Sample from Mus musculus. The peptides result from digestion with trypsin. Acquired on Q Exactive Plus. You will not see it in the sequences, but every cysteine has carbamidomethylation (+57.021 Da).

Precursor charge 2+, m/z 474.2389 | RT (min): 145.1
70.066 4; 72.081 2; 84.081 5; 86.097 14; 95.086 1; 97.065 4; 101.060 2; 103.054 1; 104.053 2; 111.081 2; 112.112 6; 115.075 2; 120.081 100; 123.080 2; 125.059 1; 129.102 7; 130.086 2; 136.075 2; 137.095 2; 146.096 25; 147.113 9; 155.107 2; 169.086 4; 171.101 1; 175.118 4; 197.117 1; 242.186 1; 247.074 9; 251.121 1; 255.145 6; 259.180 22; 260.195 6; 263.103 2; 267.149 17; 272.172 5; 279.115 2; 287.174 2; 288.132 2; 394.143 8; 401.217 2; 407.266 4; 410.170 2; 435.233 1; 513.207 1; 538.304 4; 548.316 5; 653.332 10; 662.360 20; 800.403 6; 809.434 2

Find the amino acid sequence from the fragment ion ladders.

Charge 2+ and m/z 474.2389 put the neutral mass of the precursor at 946.463 Da.

The y series goes from the C-terminus, and its starting value is water plus a proton (19.018):
y1 147.113: +128.095 = K
y2 260.195: +113.082 = L/I
y3 407.266: +147.071 = F
y4 538.304: +131.038 = M
y5 653.332: +115.028 = D
y6 800.403: +147.071 = F
What remains between the final y ion and the whole peptide (MH+)? 147.07 = F

FFDMFLK matches; calculated mass 946.462 Da. The masses do not tell L from I, so that choice is not read from the ladders.

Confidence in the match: 0.99
Assignments:
| m/z | ion |
|---|---|
| 84.081 | immonium K-17 |
| 86.097 | immonium L/I |
| 104.053 | immonium M |
| 120.081 | immonium F |
| 129.102 | y1-18 |
| 130.086 | y1-17 |
| 147.113 | y1 |
| 242.186 | y2-18 |
| 247.074 | internal DM |
| 251.121 | internal MF-28 |
| 260.195 | y2 |
| 263.103 | internal FD |
| 267.149 | a2 |
| 279.115 | internal MF |
| 394.143 | internal FDM |
| 407.266 | y3 |
| 410.170 | b3 |
| 538.304 | y4 |
| 653.332 | y5 |
| 800.403 | y6 |